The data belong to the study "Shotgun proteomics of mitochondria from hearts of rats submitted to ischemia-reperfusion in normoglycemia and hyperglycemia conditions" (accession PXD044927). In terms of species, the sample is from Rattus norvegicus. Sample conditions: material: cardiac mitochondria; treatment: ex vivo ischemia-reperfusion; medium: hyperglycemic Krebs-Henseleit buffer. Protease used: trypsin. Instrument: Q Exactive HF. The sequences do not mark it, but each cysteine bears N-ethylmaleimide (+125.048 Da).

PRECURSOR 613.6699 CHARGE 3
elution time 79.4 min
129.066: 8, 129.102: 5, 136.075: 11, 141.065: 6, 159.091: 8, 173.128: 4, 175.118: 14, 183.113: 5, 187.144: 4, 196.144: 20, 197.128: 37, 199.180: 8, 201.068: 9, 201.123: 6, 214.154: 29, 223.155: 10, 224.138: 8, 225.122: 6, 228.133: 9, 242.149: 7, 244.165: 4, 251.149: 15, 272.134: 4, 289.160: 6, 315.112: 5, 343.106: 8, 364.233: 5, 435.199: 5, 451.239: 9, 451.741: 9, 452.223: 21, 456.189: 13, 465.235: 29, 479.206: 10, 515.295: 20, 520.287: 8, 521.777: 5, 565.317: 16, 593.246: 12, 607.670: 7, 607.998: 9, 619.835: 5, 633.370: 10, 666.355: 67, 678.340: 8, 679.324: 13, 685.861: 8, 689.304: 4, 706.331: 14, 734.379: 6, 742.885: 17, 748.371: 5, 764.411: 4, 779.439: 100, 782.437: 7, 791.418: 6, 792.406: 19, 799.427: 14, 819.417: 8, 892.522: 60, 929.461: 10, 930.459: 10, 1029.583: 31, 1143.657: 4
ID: QLLNCLHIITLYNR
How sure: high
Elemental formula: C83H135N23O22S
Matched intensity: 72%
Observed mass: 1837.988 Da
Order not fixed by the main ion series: Q1-L2, C5-L6, T10-L11
Matched peaks: y6 = 779.439 | y5 = 666.355 | y7 = 892.522 | y8 = 1029.583 | b7-H2O++ = 465.235 | a2 = 214.154 | y3 = 452.223 | y8++ = 515.295 | b6-H2O = 792.406 | y11++ = 742.885 | internal-LH = 251.149 | y1 = 175.118 | y12++ = 799.427 | internal-LNC = 456.189 | b5-H2O = 679.324 | internal-NCLH = 593.246 | immonium Y = 136.075 | b7-H2O 13C = 930.459 | internal-LH-CO = 223.155 | internal-CLH = 479.206 | b7-H2O = 929.461 | precursor-NH3+++ = 607.998 | internal-LN = 228.133 | b2-H2O = 224.138 | y10++ = 685.861 | internal-NC = 343.106 | b2 = 242.149 | precursor-H2O+++ = 607.670 | y11-NH3++ = 734.379 | y2 = 289.160 | b2-NH3 = 225.122 | y3-NH3 = 435.199 | b8-H2O++ = 521.777 | internal-NC-CO = 315.112 | internal-LHI = 364.233 | y2-NH3 = 272.134